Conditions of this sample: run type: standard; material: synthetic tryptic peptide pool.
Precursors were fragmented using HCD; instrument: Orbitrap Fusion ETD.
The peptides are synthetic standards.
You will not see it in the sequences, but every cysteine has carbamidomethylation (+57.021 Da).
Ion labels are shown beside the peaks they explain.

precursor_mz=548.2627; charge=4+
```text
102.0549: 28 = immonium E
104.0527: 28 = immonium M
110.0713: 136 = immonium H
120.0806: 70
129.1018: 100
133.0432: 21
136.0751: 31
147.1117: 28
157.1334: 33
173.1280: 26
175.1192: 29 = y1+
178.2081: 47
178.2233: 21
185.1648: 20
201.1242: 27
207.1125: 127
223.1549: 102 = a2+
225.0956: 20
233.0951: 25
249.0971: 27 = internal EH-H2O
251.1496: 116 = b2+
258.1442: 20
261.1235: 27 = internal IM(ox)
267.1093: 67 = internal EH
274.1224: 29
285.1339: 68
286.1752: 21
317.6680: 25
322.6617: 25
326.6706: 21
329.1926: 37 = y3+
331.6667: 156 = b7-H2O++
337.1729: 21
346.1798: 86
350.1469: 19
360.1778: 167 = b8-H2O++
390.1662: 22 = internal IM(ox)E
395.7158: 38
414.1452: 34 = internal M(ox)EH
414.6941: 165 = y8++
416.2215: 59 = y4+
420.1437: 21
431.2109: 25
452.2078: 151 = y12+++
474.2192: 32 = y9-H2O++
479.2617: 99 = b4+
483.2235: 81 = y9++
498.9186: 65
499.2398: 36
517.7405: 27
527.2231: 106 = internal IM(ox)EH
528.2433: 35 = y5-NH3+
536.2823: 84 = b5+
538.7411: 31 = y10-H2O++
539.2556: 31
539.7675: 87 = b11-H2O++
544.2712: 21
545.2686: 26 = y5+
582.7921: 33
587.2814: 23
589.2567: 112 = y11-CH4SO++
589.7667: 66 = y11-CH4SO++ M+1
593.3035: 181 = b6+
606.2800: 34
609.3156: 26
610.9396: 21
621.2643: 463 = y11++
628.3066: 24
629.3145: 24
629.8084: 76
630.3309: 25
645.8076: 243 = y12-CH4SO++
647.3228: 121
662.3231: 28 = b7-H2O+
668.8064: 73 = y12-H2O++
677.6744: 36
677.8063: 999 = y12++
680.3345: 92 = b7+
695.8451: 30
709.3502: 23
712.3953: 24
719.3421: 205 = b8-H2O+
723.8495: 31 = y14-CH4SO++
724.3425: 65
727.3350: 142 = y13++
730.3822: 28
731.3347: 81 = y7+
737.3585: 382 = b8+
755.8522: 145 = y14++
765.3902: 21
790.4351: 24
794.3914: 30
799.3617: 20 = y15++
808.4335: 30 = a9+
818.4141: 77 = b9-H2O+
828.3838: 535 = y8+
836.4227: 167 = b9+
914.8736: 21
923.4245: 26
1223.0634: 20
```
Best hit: HILDGGSGVIM(ox)EHPGEESPGR - 0.99
Theoretical neutral mass: 2189.0171 Da; Explained intensity: 75%; Precursor neutral mass: 2189.022 Da; Residues the ladder does not order: H1-I2, L3-D4, M11-E12, G15-E16, P19-G20